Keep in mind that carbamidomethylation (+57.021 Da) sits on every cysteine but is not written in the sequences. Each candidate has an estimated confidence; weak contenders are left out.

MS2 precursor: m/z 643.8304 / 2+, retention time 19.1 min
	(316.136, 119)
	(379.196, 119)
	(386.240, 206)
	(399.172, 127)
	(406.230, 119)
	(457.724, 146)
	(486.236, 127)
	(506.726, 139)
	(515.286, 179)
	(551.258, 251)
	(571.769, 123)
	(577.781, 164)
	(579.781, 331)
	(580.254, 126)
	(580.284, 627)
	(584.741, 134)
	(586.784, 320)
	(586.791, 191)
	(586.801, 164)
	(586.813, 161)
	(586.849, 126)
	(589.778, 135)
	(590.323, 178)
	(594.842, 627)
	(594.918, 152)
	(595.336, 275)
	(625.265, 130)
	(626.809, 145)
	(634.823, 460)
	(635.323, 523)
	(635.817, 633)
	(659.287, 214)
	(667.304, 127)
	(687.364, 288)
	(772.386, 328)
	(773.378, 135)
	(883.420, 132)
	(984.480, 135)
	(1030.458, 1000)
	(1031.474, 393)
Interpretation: KKEELY(ph)LQR
Match confidence: 0.99
Also possible: none close
PTMs: phosphorylation on Y6
Calculated monoisotopic mass: 1285.6432 Da
Matched intensity: 43%
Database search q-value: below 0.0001
Protein: Structural maintenance of chromosomes protein 4 (SMC4, Q9NTJ3)
Location: 1098-1106
Protein's organism: Homo sapiens
Residues whose order the peaks leave open: Y6-L7, Q8-R9
Assignments:
- b(3), 386.240
- y(7)-H2O^2, 506.726
- b(4), 515.286
- y(8)^2, 579.781
- p-H3PO4^2, 594.842
- p-H2O^2, 634.823
- p-NH3^2, 635.323
- y(4), 659.287
- y(5), 772.386
- y(6)-H2O, 883.420
- b(7), 984.480
- y(7), 1030.458

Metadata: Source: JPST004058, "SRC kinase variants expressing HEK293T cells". In terms of species, the sample is from Homo sapiens. Sample details: strain: HEK293T; material: cell lysate; extract: TiO2 phosphopeptide enrichment. The protease used was trypsin.